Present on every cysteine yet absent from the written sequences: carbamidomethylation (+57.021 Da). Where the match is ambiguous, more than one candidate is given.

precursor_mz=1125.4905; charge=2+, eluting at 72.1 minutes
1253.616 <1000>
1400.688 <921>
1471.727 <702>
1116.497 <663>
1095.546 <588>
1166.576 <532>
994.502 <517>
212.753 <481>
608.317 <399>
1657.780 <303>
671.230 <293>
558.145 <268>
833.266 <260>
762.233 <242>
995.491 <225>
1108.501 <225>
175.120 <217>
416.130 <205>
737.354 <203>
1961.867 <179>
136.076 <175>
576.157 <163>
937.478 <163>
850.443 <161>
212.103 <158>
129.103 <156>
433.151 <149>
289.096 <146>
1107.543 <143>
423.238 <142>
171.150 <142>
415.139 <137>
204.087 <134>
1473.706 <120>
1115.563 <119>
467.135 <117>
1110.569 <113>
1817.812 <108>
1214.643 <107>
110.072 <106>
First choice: QCGSCWAFSATGSLEGQTFR - 0.99
Precursor error: +1.5 ppm | Explained intensity: 72% | Cleavages seen: 15 of 19 | Taxon: Danio rerio | Neutral mass: 2248.966 Da | Order not shown by the fragments: Q1-C2, G3-S4, G16-Q17, T18-F19
Labelled peaks: y1 at 175.12, y3 at 423.24, y5 at 608.32, y6 at 737.35, y7 at 850.44, y8 at 937.48, y9 at 994.50, y10 at 1095.55, y11 at 1166.58, y12 at 1253.62, y13 at 1400.69, y14 at 1471.73, y15 at 1657.78, y16 at 1817.81, y18 at 1961.87, b2 at 289.10, b4 at 433.15, b4-H2O at 415.14, b4-NH3 at 416.13, b5-NH3 at 576.16, b6-NH3 at 762.23, b7-NH3 at 833.27, precursor-H2O++ at 1116.50

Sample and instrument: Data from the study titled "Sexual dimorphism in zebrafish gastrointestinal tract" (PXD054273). The origin of the sample is Danio rerio. Sample conditions: material: gastrointestinal tract. Protease for the digest: trypsin. Spectra were acquired by HCD fragmentation; the instrument was Q Exactive HF.